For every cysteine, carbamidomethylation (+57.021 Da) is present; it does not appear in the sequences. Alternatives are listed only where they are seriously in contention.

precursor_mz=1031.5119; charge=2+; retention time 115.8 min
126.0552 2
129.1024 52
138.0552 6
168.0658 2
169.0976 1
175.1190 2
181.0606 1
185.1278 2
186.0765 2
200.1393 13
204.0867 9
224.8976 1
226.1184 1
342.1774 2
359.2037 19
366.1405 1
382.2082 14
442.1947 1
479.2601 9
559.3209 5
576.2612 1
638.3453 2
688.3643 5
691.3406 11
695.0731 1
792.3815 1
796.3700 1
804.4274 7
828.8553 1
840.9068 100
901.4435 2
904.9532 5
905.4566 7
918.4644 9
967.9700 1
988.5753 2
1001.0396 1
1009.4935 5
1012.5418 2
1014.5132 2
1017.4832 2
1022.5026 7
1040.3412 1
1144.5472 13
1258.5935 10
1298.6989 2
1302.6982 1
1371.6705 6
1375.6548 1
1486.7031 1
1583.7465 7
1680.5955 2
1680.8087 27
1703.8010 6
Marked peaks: 175.1190 (y1) | 359.2037 (y3) | 559.3209 (y5) | 688.3643 (y6) | 1258.5935 (y11) | 1371.6705 (y12) | 1486.7031 (y13) | 1583.7465 (y14) | 792.3815 (y14 2+) | 1680.8087 (y15) | 840.9068 (y15 2+) | 904.9532 (y16 2+) | 382.2082 (b4) | 479.2601 (b5) | 691.3406 (b7) | 804.4274 (b8) | 918.4644 (b9) | 1703.8010 (b16) | 342.1774 (y3-NH3) | 901.4435 (b9-NH3) | 226.1184 (a3) | 1022.5026 (prec-H2O 2+) | 200.1393 (internal AK) | 442.1947 (internal NPET) | 905.4566 (y16 2+ isotope)
Likeliest peptide: [Gln->pyro-Glu]-QAAKPPDLNPETEESIPSR
P(correct): 99%
Mods: cyclisation to pyroglutamate on the N-terminus; Molecular formula: C88H140N24O33; Error: +3.8 ppm; Intensity explained: 69%; Source protein: Histone-lysine N-methyltransferase 2A (KMT2A, Q03164)

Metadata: The specimen is from Homo sapiens. The proteins were cleaved with trypsin. Fragmentation mode: HCD.